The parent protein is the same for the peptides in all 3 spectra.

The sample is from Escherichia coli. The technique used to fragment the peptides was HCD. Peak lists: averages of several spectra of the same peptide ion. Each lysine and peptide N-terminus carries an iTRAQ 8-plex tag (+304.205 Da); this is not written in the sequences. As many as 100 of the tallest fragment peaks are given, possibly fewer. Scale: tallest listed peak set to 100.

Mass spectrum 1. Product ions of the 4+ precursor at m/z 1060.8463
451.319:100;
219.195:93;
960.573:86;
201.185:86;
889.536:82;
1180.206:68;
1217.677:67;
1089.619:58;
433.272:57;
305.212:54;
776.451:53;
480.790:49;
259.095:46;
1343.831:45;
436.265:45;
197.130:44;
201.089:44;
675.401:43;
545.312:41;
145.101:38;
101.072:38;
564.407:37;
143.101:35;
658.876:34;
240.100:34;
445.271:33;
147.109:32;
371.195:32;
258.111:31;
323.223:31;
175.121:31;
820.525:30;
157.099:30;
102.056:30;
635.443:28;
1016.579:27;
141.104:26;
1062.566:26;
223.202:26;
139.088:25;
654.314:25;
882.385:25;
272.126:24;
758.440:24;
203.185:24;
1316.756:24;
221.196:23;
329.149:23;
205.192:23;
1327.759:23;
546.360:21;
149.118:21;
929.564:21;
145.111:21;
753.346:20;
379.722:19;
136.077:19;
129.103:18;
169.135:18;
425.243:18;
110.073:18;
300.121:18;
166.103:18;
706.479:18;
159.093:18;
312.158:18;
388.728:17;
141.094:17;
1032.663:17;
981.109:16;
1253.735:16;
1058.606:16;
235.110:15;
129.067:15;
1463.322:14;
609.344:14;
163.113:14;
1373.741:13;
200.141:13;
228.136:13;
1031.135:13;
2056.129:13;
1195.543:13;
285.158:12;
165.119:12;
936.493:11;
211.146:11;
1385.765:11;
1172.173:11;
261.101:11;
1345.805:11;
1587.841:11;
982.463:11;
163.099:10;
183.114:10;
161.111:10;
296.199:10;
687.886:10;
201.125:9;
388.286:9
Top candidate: QLETLAEQVGVDFFPSDVGQKPVDIVNAALK
Confidence in the match: firm, 99%
Fragment ions:
| m/z | ion |
|---|---|
| 101.07 | immonium Q |
| 102.06 | immonium E |
| 272.13 | int. GVD |
| 285.16 | int. QVG |
| 300.12 | int. PSD |
| 305.21 | cleaved tag |
| 312.16 | int. PVD |
| 329.15 | int. AEQ |
| 371.20 | int. VGVD |
| 425.24 | int. PVDI |
| 433.27 | b(1) |
| 451.32 | y(1) |
| 546.36 | b(2) |
| 564.41 | y(2) |
| 635.44 | y(3) |
| 675.40 | b(3) |
| 706.48 | y(4) |
| 758.44 | b(4)-H2O |
| 776.45 | b(4) |
| 820.53 | y(5) |
| 889.54 | b(5) |
| 960.57 | b(6) |
| 981.11 | y(13) 2+ |
| 1089.62 | b(7) |
| 1180.21 | y(17) 2+ |
| 1217.68 | b(8) |
| 1253.74 | y(18) 2+ |
| 1316.76 | b(9) |
| 1343.83 | y(10) |

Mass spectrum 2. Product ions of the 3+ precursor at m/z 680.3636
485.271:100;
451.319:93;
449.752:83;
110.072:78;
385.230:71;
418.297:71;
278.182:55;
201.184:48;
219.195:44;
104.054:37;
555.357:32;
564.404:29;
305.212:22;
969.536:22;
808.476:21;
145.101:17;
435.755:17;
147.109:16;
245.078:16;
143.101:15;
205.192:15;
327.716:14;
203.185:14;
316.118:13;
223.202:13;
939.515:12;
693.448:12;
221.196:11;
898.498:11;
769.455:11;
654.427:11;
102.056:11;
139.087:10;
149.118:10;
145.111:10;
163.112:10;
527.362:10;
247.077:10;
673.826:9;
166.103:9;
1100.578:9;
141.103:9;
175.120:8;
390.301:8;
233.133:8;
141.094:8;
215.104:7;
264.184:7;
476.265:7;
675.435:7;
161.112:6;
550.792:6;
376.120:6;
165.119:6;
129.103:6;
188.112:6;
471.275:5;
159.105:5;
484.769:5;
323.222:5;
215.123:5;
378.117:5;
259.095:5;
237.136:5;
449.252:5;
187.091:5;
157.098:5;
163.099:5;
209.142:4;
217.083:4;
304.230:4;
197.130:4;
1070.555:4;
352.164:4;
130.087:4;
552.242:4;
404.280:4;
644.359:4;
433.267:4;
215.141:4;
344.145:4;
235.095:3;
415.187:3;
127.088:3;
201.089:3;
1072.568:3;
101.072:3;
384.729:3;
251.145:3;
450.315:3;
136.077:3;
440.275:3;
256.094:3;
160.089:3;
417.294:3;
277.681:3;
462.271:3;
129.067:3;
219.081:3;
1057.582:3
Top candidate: LHVDEAMMDEIK
Confidence in the match: firm, 99%
Fragment ions:
| m/z | ion |
|---|---|
| 102.06 | immonium E |
| 104.05 | immonium M |
| 110.07 | immonium H |
| 201.09 | int. EA |
| 209.14 | int. HV-CO |
| 215.10 | int. VD |
| 217.08 | int. DE-CO |
| 219.08 | int. MD-CO |
| 237.14 | int. HV |
| 245.08 | int. DE |
| 247.08 | int. MD |
| 278.18 | b(2) 2+ |
| 305.21 | cleaved tag |
| 316.12 | int. DEA |
| 327.72 | b(3) 2+ |
| 344.15 | int. VDE |
| 352.16 | int. HVD |
| 376.12 | int. MDE |
| 378.12 | int. MMD |
| 385.23 | b(4) 2+ |
| 390.30 | a(1) |
| 415.19 | int. VDEA |
| 418.30 | b(1) |
| 449.75 | b(5) 2+ |
| 451.32 | y(1) |
| 476.27 | b(6)-H2O 2+ |
| 485.27 | b(6) 2+ |
| 527.36 | a(2) |
| 550.79 | b(7) 2+ |
| 555.36 | b(2) |
| 564.40 | y(2) |
| 654.43 | b(3) |
| 673.83 | b(9) 2+ |
| 675.44 | y(3)-H2O |
| 693.45 | y(3) |
| 769.46 | b(4) |
| 808.48 | y(4) |
| 898.50 | b(5) |
| 939.52 | y(5) |
| 969.54 | b(6) |
| 1070.56 | y(6) |
| 1072.57 | a(7) |
| 1100.58 | b(7) |

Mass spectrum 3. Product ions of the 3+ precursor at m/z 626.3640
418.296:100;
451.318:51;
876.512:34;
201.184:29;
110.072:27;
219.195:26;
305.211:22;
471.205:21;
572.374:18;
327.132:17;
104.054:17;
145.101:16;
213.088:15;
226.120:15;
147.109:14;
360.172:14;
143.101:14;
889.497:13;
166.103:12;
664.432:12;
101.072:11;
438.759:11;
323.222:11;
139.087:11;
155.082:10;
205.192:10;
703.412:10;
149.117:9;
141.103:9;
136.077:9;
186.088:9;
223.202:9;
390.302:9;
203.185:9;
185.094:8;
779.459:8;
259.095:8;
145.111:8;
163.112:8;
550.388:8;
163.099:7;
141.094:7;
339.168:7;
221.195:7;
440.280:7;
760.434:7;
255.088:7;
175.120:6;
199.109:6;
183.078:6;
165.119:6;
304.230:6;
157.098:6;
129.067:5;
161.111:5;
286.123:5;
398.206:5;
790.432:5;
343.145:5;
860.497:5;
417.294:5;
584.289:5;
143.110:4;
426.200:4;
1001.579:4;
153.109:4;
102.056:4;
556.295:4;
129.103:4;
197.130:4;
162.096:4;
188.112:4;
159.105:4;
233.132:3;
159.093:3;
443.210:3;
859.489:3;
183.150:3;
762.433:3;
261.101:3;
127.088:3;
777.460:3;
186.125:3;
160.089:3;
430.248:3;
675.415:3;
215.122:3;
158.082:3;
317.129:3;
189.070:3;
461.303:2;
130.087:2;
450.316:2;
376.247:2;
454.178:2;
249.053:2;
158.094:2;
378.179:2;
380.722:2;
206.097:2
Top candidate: LPGMGQIPDNVK
Confidence in the match: firm, 99%
Fragment ions:
| m/z | ion |
|---|---|
| 101.07 | immonium Q |
| 104.05 | immonium M |
| 286.12 | int. PGM |
| 305.21 | cleaved tag |
| 317.13 | int. MGQ |
| 327.13 | int. PDN |
| 343.15 | int. PGMG |
| 390.30 | a(1) |
| 418.30 | b(1) |
| 426.20 | int. PDNV |
| 430.25 | y(5)-NH3 2+ |
| 438.76 | y(5) 2+ |
| 451.32 | y(1) |
| 471.21 | int. PGMGQ |
| 550.39 | y(2) |
| 572.37 | b(3) |
| 584.29 | int. PGMGQI |
| 664.43 | y(3) |
| 675.42 | a(4) |
| 703.41 | b(4) |
| 760.43 | b(5) |
| 762.43 | y(4)-NH3 |
| 779.46 | y(4) |
| 859.49 | y(5)-NH3 |
| 876.51 | y(5) |
| 1001.58 | b(7) |

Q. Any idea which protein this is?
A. Signal recognition particle protein (ffh, P0AGD7).

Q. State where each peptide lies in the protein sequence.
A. QLETLAEQVGVDFFPSDVGQKPVDIVNAALK (147-177), LHVDEAMMDEIK (195-206), LPGMGQIPDNVK (354-365).

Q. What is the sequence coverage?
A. The covered part amounts to 55 of 453 residues (12%).